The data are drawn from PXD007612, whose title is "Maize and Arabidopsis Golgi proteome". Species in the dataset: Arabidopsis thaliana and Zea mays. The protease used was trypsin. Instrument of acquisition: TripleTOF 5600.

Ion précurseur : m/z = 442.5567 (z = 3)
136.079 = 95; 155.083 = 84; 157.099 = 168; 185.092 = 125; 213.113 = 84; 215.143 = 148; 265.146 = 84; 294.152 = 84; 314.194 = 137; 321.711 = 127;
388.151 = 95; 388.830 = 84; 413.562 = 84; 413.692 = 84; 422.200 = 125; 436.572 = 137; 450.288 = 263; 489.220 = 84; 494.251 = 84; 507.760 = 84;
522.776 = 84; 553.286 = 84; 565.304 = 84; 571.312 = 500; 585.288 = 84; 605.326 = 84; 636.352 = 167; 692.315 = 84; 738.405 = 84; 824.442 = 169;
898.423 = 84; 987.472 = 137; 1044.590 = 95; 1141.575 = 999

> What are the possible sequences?
- SPPGYSTADFRK | 0.99

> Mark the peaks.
{"450.288": "y3 +FRK", "565.304": "y4 +D", "636.352": "y5 +A", "824.442": "y7 +ST", "987.472": "y8 +Y", "494.251": "y8++", "522.776": "y9++ +G", "1141.575": "y10 +P", "571.312": "y10++", "185.092": "b2 +SP", "157.099": "a2", "436.572": "prec-H2O+++", "155.083": "int. PG", "136.079": "Imm-Y"}

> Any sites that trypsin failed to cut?
Yes: after R11 (1 in all).

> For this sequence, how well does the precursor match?
Theory gives m/z 442.5543; the error is then +5.4 ppm.